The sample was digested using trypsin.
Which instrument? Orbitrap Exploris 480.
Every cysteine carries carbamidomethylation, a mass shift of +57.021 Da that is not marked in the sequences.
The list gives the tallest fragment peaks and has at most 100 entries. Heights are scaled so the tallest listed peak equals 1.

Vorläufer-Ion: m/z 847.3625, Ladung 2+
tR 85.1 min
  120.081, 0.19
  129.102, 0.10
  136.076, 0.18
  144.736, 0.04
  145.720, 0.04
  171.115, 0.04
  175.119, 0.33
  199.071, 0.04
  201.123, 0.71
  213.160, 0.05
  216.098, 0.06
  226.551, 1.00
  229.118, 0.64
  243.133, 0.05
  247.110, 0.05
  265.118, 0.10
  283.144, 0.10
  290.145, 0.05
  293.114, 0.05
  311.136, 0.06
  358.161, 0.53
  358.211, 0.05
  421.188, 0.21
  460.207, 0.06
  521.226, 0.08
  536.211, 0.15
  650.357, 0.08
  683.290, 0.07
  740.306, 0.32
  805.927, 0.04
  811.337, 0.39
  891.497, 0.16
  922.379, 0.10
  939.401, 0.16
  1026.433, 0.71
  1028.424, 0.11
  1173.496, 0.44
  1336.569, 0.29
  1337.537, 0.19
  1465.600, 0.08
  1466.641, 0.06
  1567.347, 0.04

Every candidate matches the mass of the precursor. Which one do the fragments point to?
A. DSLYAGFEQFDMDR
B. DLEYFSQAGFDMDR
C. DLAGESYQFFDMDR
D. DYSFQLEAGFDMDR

B, DLEYFSQAGFDMDR.

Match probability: 0.99
Matched peaks: 175.119 [y1 +R] | 290.145 [y2 +D] | 421.188 [y3 +M] | 536.211 [y4 +D] | 683.290 [y5 +F] | 740.306 [y6 +G] | 811.337 [y7 +A] | 939.401 [y8 +Q] | 1026.433 [y9 +S] | 1173.496 [y10 +F] | 1336.569 [y11 +Y] | 1465.600 [y12 +E] | 229.118 [b2 +DL] | 358.161 [b3 +E] | 521.226 [b4 +Y] | 922.379 [y8-NH3] | 201.123 [a2] | 216.098 [SQ internal] | 243.133 [LE internal] | 265.118 [EY-CO internal] | 293.114 [EY internal] | 120.081 [Imm-F] | 136.076 [Imm-Y]